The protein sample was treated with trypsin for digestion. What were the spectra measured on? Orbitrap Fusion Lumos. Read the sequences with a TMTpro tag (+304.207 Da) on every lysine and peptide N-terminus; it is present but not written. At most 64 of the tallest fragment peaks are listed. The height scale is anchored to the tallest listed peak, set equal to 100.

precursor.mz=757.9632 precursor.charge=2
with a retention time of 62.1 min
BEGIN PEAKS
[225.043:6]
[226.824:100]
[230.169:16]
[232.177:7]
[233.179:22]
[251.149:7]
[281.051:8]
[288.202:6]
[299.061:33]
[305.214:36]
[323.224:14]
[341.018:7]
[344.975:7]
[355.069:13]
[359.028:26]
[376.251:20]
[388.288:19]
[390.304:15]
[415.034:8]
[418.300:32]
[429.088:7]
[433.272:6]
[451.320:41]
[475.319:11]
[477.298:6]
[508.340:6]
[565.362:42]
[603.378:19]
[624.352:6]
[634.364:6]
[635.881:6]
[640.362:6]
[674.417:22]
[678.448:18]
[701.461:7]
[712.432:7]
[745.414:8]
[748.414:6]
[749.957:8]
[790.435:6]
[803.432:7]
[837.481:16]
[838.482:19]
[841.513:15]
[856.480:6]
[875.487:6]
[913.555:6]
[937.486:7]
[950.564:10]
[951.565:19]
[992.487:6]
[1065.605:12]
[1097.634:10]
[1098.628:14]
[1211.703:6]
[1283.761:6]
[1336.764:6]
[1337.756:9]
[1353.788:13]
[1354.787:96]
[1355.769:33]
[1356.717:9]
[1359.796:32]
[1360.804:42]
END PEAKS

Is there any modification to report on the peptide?
No, none.

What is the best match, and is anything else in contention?
* LGQAYLNK, 99%

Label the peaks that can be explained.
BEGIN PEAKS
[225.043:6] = unassigned
[226.824:100] = unassigned
[230.169:16] = unassigned
[232.177:7] = unassigned
[233.179:22] = unassigned
[251.149:7] = unassigned
[281.051:8] = unassigned
[288.202:6] = unassigned
[299.061:33] = unassigned
[305.214:36] = cleaved tag
[323.224:14] = unassigned
[341.018:7] = unassigned
[344.975:7] = unassigned
[355.069:13] = unassigned
[359.028:26] = unassigned
[376.251:20] = unassigned
[388.288:19] = unassigned
[390.304:15] = a(1)
[415.034:8] = unassigned
[418.300:32] = b(1)
[429.088:7] = unassigned
[433.272:6] = unassigned
[451.320:41] = y(1)
[475.319:11] = b(2)
[477.298:6] = unassigned
[508.340:6] = unassigned
[565.362:42] = y(2)
[603.378:19] = b(3)
[624.352:6] = unassigned
[634.364:6] = unassigned
[635.881:6] = unassigned
[640.362:6] = unassigned
[674.417:22] = b(4)
[678.448:18] = y(3)
[701.461:7] = unassigned
[712.432:7] = unassigned
[745.414:8] = unassigned
[748.414:6] = unassigned
[749.957:8] = unassigned
[790.435:6] = unassigned
[803.432:7] = unassigned
[837.481:16] = b(5)
[838.482:19] = unassigned
[841.513:15] = y(4)
[856.480:6] = unassigned
[875.487:6] = unassigned
[913.555:6] = unassigned
[937.486:7] = unassigned
[950.564:10] = b(6)
[951.565:19] = unassigned
[992.487:6] = unassigned
[1065.605:12] = unassigned
[1097.634:10] = y(7)
[1098.628:14] = unassigned
[1211.703:6] = unassigned
[1283.761:6] = unassigned
[1336.764:6] = unassigned
[1337.756:9] = unassigned
[1353.788:13] = unassigned
[1354.787:96] = unassigned
[1355.769:33] = unassigned
[1356.717:9] = unassigned
[1359.796:32] = unassigned
[1360.804:42] = unassigned
END PEAKS

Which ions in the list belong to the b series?
b1, b2, b3, b4, b5 and b6.

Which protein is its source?
Single-stranded-DNA-specific exonuclease RecJ (recJ, Q6MKZ4), residues 70 to 77.

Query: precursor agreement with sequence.
Theoretical m/z = 757.9630, thus error = +0.3 ppm.